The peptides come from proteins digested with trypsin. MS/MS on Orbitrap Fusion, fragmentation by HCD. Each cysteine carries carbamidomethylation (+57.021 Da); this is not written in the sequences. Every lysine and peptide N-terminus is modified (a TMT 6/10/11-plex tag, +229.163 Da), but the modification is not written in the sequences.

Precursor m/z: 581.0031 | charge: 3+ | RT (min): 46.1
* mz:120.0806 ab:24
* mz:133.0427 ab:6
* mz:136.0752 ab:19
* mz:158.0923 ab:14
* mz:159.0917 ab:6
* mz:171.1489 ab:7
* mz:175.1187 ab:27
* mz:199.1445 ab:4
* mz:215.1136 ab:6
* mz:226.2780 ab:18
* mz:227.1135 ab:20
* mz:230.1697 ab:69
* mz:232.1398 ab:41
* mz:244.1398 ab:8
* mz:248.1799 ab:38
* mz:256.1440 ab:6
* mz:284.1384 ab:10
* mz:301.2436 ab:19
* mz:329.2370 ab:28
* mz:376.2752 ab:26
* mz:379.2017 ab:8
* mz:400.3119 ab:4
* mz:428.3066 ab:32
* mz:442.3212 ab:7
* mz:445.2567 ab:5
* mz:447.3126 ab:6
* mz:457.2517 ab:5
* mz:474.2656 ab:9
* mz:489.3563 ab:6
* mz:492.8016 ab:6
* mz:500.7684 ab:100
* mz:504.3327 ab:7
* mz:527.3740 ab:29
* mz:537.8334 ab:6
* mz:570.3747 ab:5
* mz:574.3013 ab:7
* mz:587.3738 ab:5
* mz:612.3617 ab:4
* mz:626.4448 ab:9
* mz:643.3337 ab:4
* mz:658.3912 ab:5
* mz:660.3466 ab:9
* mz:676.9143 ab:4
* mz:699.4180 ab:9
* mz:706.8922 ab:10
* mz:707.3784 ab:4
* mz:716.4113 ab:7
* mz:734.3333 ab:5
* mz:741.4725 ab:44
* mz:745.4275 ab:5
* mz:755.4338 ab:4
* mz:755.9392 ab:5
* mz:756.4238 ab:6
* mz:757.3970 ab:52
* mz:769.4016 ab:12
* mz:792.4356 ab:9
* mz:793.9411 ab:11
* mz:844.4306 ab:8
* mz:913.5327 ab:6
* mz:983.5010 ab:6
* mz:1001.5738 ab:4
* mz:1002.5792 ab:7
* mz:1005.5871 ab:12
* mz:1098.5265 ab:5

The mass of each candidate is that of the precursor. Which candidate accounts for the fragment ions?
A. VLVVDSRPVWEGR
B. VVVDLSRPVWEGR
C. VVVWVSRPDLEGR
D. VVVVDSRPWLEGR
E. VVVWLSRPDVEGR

D
Matching b and y ions: 6 for A, 7 for B, 8 for C, 15 for D and 7 for E.

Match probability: 0.99
Marked peaks:
| m/z | ion |
|---|---|
| 500.7684 | y8++ |
| 230.1697 | cleaved tag |
| 757.3970 | y6 |
| 741.4725 | b5 |
| 232.1398 | y2 |
| 428.3066 | b2 |
| 527.3740 | b3 |
| 329.2370 | b1 |
| 175.1187 | y1 |
| 301.2436 | a1 |
| 158.0923 | y1-NH3 |
| 284.1384 | int. PW |
| 474.2656 | y4 |
| 626.4448 | b4 |
| 660.3466 | y5 |
| 244.1398 | int. SR |
| 379.2017 | y6++ |
| 171.1489 | int. VV-CO |
| 492.8016 | b7++ |
| 215.1136 | y2-NH3 |
| 256.1440 | int. PW-CO |
| 159.0917 | immonium W |
| 983.5010 | y8-NH3 |
| 755.9392 | b11++ 13C |
| 1098.5265 | y9-NH3 |
| 457.2517 | y7++ |
| 199.1445 | int. VV |
| 400.3119 | a2 |
| 755.4338 | b11++ |